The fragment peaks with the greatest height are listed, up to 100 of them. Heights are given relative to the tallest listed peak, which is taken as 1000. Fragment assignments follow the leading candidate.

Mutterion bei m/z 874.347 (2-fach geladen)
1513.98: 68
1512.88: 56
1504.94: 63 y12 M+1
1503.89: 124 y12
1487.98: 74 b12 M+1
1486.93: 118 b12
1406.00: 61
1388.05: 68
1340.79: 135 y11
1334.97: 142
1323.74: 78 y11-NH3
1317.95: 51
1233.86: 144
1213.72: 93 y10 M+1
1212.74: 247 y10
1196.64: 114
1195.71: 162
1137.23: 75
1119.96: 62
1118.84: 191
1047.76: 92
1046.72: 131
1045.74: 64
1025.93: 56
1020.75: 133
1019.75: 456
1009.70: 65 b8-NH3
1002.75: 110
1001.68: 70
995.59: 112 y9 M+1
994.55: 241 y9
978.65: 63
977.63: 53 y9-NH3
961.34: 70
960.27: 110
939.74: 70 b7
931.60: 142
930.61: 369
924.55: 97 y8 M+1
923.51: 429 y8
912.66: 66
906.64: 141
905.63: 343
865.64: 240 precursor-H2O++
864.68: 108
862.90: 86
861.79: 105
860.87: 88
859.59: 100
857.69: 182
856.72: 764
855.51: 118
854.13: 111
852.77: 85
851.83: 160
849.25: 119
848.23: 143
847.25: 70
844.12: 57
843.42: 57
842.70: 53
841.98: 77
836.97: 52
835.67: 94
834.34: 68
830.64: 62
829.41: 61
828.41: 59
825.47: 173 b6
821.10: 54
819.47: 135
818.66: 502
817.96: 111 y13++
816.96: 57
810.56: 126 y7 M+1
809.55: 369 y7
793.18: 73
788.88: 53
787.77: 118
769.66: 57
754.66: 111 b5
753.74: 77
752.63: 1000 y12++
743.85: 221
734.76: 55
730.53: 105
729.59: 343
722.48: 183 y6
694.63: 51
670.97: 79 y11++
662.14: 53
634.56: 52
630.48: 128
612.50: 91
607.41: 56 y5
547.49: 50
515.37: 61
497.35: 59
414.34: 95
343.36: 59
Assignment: LMYQW[Dioxidation]ANSDDDDSR, probability 0.90
Modified residues: dioxidation on W5
Matched intensity: 33%
Cleavages seen: 10 of 13
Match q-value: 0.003
Precursor neutral mass: 1746.679 Da
Order not shown by the fragments: S13-R14

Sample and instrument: Organism of origin: Selaginella moellendorffii. Experimental condition: run type: fraction series; material: green tissue; extract: native protein extract, size exclusion chromatography; fraction: SEC fraction 23. Peptides were generated by digestion with trypsin. Run on Orbitrap Fusion Lumos. Low-resolution MS/MS; allow 0.5 m/z on fragment masses.